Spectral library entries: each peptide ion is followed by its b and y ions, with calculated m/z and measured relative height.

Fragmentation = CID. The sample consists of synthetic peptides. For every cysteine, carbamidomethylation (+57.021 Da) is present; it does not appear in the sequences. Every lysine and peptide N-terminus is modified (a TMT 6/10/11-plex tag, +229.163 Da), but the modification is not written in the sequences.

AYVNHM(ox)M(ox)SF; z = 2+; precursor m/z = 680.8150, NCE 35
m=301.207;h=11.8 <b1> / m=400.154;h=11.8 <y3> / m=407.724;h=35.3 <b5++> /
m=449.183;h=17.7 <y7++> / m=464.271;h=17.7 <b2> / m=481.242;h=100.0 <b6++> /
m=547.189;h=29.4 <y4> / m=554.759;h=94.1 <b7++> / m=563.339;h=35.3 <b3> /
m=598.276;h=58.8 <b8++> / m=798.291;h=11.8 <y6> / m=814.441;h=76.5 <b5> /
m=897.359;h=11.8 <y7> / m=961.476;h=23.5 <b6>

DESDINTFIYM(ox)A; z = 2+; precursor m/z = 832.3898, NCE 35
m=237.090;h=3.0 <y2> / m=400.154;h=49.0 <y3> / m=513.238;h=22.0 <y4> /
m=561.272;h=1.0 <b3> / m=660.306;h=14.0 <y5> / m=676.299;h=4.0 <b4> /
m=761.354;h=8.0 <y6> / m=789.383;h=34.0 <b5> / m=875.397;h=10.0 <y7> /
m=903.426;h=13.0 <b6> / m=988.481;h=2.0 <y8> / m=1004.473;h=21.0 <b7> /
m=1151.542;h=51.0 <b8> / m=1264.626;h=100.0 <b9> / m=1427.689;h=27.0 <b10>

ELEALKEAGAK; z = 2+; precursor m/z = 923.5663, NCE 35
m=359.213;h=16.0 <b1> / m=376.276;h=63.0 <y1> / m=447.313;h=1.0 <y2> /
m=472.297;h=9.0 <b2> / m=504.334;h=35.0 <y3> / m=575.371;h=41.0 <y4> /
m=587.882;h=6.0 <y7++> / m=601.339;h=39.0 <b3> / m=623.400;h=38.0 <y8++> /
m=636.384;h=21.0 <b7++> / m=671.903;h=13.0 <b8++> / m=672.377;h=34.0 <b4> /
m=687.922;h=2.0 <y9++> / m=700.414;h=10.0 <b9++> / m=704.414;h=29.0 <y5> /
m=735.932;h=31.0 <b10++> / m=744.464;h=100.0 <y10++> / m=785.461;h=22.0 <b5> /
m=1061.672;h=43.0 <y6> / m=1142.719;h=26.0 <b6> / m=1174.756;h=12.0 <y7> /
m=1245.793;h=36.0 <y8> / m=1271.761;h=41.0 <b7> / m=1342.798;h=46.0 <b8> /
m=1374.836;h=14.0 <y9> / m=1399.820;h=19.0 <b9> / m=1470.857;h=32.0 <b10> /
m=1487.920;h=29.0 <y10>

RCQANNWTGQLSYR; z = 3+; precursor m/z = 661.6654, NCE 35
m=338.182;h=5.6 <y2> / m=373.202;h=4.2 <b4++> / m=386.271;h=2.8 <b1> /
m=425.214;h=11.3 <y3> / m=430.224;h=14.1 <b5++> / m=487.245;h=45.1 <b6++> /
m=505.756;h=1.4 <y8++> / m=538.298;h=16.9 <y4> / m=546.302;h=7.0 <b2> /
m=562.778;h=7.0 <y9++> / m=580.285;h=33.8 <b7++> / m=619.799;h=9.9 <y10++> /
m=630.809;h=52.1 <b8++> / m=655.318;h=66.2 <y11++> / m=666.357;h=2.8 <y5> /
m=674.361;h=4.2 <b3> / m=719.347;h=2.8 <y12++> / m=723.378;h=100.0 <y6> /
m=745.398;h=4.2 <b4> / m=779.891;h=32.4 <b11++> / m=799.362;h=2.8 <y13++> /
m=823.407;h=19.7 <b12++> / m=824.426;h=78.9 <y7> / m=859.441;h=9.9 <b5> /
m=904.939;h=29.6 <b13++> / m=973.484;h=7.0 <b6> / m=1010.505;h=16.9 <y8> /
m=1124.548;h=5.6 <y9> / m=1159.563;h=1.4 <b7> / m=1238.591;h=1.4 <y10> /
m=1309.628;h=1.4 <y11>